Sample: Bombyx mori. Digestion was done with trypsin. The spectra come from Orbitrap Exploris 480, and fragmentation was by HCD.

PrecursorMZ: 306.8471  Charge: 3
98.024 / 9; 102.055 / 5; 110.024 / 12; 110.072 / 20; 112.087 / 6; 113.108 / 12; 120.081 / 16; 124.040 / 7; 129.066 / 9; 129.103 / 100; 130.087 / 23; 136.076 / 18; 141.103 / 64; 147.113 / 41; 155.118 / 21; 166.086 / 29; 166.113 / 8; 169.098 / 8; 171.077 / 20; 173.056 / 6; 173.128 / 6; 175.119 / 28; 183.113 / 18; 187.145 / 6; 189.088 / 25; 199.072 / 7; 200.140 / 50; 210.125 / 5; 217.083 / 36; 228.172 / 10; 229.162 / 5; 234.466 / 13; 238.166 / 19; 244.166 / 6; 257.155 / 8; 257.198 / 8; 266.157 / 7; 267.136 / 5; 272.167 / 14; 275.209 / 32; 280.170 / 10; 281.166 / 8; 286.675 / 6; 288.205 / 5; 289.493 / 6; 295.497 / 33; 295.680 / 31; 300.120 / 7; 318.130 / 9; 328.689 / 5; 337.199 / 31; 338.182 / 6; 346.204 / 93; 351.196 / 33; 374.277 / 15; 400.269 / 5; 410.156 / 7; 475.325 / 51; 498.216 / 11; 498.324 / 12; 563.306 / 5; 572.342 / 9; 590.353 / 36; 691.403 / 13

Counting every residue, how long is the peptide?
Number of residues: 8.

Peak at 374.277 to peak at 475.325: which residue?
The spacing comes out at 101.048. That corresponds to threonine (T), residue mass 101.048.

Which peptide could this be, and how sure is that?
NITDTVKK [0.99]

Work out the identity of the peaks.
129.103 y1-H2O, 130.087 y1-NH3, 147.113 y1, 200.140 a2, 210.125 b2-H2O, 229.162 y4-H2O++, 238.166 y4++, 257.198 y2-H2O, 275.209 y2, 286.675 y5-H2O++, 295.680 y5++, 300.120 internal-TDT-H2O, 318.130 internal-TDT, 337.199 y6-H2O++, 346.204 y6++, 374.277 y3, 475.325 y4, 572.342 y5-H2O, 590.353 y5, 691.403 y6